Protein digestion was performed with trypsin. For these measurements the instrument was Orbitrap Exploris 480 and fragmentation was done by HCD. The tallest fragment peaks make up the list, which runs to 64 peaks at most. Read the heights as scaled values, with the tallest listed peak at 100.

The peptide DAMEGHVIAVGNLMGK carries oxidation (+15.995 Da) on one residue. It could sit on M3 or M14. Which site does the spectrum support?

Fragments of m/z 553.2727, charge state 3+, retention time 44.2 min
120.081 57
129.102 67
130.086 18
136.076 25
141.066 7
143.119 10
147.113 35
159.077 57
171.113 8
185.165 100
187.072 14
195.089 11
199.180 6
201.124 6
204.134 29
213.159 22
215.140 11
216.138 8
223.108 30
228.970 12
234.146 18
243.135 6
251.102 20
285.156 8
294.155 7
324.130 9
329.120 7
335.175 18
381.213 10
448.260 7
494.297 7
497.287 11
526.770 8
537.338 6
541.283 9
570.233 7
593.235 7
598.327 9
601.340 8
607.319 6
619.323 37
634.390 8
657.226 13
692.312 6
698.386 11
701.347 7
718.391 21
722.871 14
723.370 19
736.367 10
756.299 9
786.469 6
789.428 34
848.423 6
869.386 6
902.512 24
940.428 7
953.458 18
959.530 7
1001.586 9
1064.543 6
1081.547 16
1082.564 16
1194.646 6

site: M3 | peptide: DAM[Oxidation]EGHVIAVGNLMGK. A modification at M3 accounts for y6 at 619.323, y8 at 789.428 and y9 at 902.512, whereas one at M14 does not.

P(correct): 99%
Assigned peaks: 147.11 y1 | 204.13 y2 | 335.18 y3 | 448.26 y4 | 619.32 y6 | 718.39 y7 | 789.43 y8 | 902.51 y9 | 1001.59 y10 | 598.33 y12²⁺ | 736.37 y14²⁺ | 187.07 b2 | 657.23 b6 | 329.12 b6²⁺ | 756.30 b7 | 869.39 b8 | 940.43 b9 | 129.10 y1-H2O | 130.09 y1-NH3 | 593.24 b6-CH4SO | 159.08 a2 | 285.16 internal GNL | 294.16 internal GHV | 324.13 internal EGH